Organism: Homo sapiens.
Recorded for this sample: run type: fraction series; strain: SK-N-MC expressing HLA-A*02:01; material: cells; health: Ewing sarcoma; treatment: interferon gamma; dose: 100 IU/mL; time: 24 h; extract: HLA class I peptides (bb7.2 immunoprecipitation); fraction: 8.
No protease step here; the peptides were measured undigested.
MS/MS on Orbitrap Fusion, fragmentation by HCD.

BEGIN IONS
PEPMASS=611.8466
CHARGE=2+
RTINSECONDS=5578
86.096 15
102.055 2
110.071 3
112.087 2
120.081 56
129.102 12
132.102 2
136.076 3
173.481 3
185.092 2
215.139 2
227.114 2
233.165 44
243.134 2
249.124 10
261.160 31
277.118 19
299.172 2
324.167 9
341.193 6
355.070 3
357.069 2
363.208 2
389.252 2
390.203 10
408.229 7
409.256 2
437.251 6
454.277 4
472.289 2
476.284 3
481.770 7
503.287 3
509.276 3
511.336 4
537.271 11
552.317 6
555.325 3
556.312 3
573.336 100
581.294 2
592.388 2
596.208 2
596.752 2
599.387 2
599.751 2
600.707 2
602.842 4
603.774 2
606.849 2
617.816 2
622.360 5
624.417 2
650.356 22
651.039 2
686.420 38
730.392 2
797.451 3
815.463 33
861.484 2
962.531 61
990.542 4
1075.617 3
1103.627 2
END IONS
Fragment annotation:
86.096: imm L/I
102.055: y1-H2O
112.087: imm R-NH3
120.081: imm F
185.092: internal PS
215.139: y2-H2O
233.165: a2
243.134: internal EL
249.124: internal FE-CO
261.160: b2
277.118: internal FE
341.193: internal PSR
389.252: y3
390.203: internal LFE
408.229: b3
454.277: internal LPSR
476.284: y4
481.770: y8^2+
503.287: internal LFEL
509.276: a4
537.271: b4
552.317: b9^2+
555.325: y5-H2O
556.312: y5-NH3
573.336: y5
602.842: precursor-H2O^2+
622.360: a5
650.356: b5
686.420: y6
797.451: y7-H2O
815.463: y7
962.531: y8
990.542: b8
1075.617: y9
1103.627: b9
Peptide: FLFELPSRLT
ID confidence: secure, 99%
Close rivals: nothing close
Mods: none; Mass error: +2.4 ppm; Intensity explained: 86%; Bond coverage: 9 of 9; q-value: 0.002; Organism: Homo sapiens; Stretches of unproven order: none